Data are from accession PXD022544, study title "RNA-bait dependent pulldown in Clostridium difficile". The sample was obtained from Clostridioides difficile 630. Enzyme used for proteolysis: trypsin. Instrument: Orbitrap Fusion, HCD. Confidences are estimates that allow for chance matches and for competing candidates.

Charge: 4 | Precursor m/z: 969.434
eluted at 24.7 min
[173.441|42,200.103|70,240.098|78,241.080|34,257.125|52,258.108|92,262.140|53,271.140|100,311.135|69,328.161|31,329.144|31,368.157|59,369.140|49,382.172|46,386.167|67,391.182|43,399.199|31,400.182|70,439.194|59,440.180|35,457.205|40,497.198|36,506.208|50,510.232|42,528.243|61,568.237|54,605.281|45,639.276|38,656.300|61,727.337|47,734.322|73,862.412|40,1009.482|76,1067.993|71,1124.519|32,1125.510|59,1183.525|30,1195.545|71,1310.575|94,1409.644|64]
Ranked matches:
1. AAQEQQAAQGAEQAQDN[Deamidated]GPKDDNVVDADFKEVDEDK (0.95)
Modified residues: deamidation on N17
Theoretical neutral mass: 3873.7049 Da
Intensity explained: 86%
Neutral mass: 3873.707 Da
Explained peaks:
ion	m/z
int. AQ	200.103
int. QE-18	240.098
int. QQ	257.125
int. QE	258.108
y2	262.140
b3	271.140
int. AQE-18	311.135
int. QQA	328.161
int. AQE	329.144
int. QEQ-18	368.157
b4-18	382.172
int. QEQ	386.167
y3	391.182
int. QQAA	399.199
b4	400.182
int. AQEQ	457.205
y4	506.208
b5-18	510.232
b5	528.243
y5	605.281
b6-17	639.276
b6	656.300
b7	727.337
y6	734.322
y7	862.412
y8	1009.482
y19^2+	1067.993
y9	1124.519
y20^2+	1125.510
b12	1183.525
y10	1195.545
y11	1310.575
y12	1409.644